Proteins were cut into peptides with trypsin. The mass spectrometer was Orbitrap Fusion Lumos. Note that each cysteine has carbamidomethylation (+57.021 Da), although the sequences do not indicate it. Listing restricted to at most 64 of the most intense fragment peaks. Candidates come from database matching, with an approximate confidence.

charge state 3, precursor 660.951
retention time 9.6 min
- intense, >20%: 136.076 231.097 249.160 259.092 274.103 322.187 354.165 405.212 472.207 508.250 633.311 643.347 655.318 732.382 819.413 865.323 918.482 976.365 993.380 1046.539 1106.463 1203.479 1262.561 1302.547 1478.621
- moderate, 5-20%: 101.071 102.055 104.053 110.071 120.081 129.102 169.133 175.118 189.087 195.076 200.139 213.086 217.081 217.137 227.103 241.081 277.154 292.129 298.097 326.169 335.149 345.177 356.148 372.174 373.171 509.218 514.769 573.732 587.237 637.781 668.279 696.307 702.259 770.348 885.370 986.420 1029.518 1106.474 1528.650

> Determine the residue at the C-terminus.
Arginine, i.e. R.

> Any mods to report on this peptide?
Modifications to report: none.

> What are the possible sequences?
EELMSEGVIQYDDHCR
Conf.: near certain
Not ruled out: none found

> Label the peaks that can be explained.
175.118	y1+ +R
335.149	y2+ +C
472.207	y3+ +H
587.237	y4+ +D
702.259	y5+ +D
865.323	y6+ +Y
993.380	y7+ +Q
1106.463	y8+ +I
1262.561	y10+ +GV
696.307	y11++ +E
1478.621	y12+ +S
259.092	b2+ +EE
372.174	b3+ +L
976.365	y7-NH3+
241.081	b2-H2O+
354.165	b3-H2O+
102.055	a1+
231.097	a2+
274.103	int SEG
373.171	int SEGV
405.212	int IQY
101.071	Q immonium
104.053	M immonium
110.071	H immonium
136.076	Y immonium

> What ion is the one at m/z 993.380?
The peak at m/z 993.380 is assigned to y7+, which represents the last 7 residues (QYDDHCR), charge 1+.

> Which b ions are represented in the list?
b2 and b3.

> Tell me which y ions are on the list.
y1, y2, y3, y4, y5, y6, y7, y8, y10, y11 and y12.